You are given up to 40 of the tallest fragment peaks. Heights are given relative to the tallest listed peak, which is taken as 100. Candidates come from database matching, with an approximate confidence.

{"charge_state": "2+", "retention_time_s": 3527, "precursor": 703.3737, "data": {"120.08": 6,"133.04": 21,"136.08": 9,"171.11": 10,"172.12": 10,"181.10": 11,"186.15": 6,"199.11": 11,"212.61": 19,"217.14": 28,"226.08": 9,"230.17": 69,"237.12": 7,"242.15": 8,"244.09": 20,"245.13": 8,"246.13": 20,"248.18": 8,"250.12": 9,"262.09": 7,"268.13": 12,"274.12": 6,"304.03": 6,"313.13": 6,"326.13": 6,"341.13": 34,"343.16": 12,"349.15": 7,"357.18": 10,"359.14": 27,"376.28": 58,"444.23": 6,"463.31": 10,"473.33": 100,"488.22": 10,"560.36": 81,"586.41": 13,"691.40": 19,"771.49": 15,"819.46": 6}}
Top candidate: MLQDVQMPSK[TMT6plex]
Confidence: 99%
Competing matches: nothing close
Molecular formula: C57[13C]4H105N14[15N]O18S2
Theoretical neutral mass: 1404.7308 Da
Mass error: +1.5 ppm
Share of listed intensity explained: 42%
Protein match: Dipeptidyl peptidase 4 (Dpp4, P28843)
Location: 497-506
Neutral mass: 1404.733 Da
Ion assignments: 217.14 [a2] | 230.17 [cleaved tag] | 245.13 [b2] | 343.16 [internal QDV] | 357.18 [internal LQD] | 376.28 [y1] | 463.31 [y2] | 488.22 [b4] | 560.36 [y3] | 691.40 [y4] | 819.46 [y5]

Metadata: The sample material stems from Mus musculus. Experimental condition: material: liver. Protease for the digest: trypsin. The instrument in this experiment was Q Exactive HF.